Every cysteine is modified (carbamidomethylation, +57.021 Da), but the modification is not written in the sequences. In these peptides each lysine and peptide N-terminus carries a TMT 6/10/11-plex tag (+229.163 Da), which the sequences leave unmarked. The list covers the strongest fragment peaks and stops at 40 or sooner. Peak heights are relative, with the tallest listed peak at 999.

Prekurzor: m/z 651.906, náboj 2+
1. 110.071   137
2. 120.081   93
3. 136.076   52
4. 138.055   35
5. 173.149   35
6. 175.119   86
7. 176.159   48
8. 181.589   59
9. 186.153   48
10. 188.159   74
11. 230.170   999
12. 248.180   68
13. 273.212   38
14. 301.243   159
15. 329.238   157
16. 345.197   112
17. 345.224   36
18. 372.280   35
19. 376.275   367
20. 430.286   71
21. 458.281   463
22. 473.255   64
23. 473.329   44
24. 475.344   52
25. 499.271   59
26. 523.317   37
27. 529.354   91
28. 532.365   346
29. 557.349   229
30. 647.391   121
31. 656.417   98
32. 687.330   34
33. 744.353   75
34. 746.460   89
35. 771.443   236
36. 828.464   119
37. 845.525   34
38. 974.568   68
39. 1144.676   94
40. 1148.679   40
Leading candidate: VEVVDGVK
Chance of being right: 0.99
Molecular formula: C53[13C]8H105N11[15N]2O17
Calculated mass: 1301.7960 Da
Bonds covered: 7 of 7
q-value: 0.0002
Precursor neutral mass: 1301.797 Da
Order not shown by the fragments: none
Peak annotations: tag ion = 230.170, b2 = 458.281, y1 = 376.275, y3 = 532.365, b5 = 771.443, b3 = 557.349, a1 = 301.243, b1 = 329.238, y4 = 647.391, b6 = 828.464, b4 = 656.417, a3 = 529.354, y5 = 746.460, a2 = 430.286, y7 = 974.568, y2 = 475.344, y6 = 845.525

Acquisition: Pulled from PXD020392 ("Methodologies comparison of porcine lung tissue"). Organism of origin: Sus scrofa domesticus. Experimental condition: material: lung tissue; tmt mix: control and hydrogen sulfide inhalation lung samples; fraction: fraction 4. The sample was digested using trypsin. Instrument and fragmentation method: Orbitrap Fusion Lumos, HCD.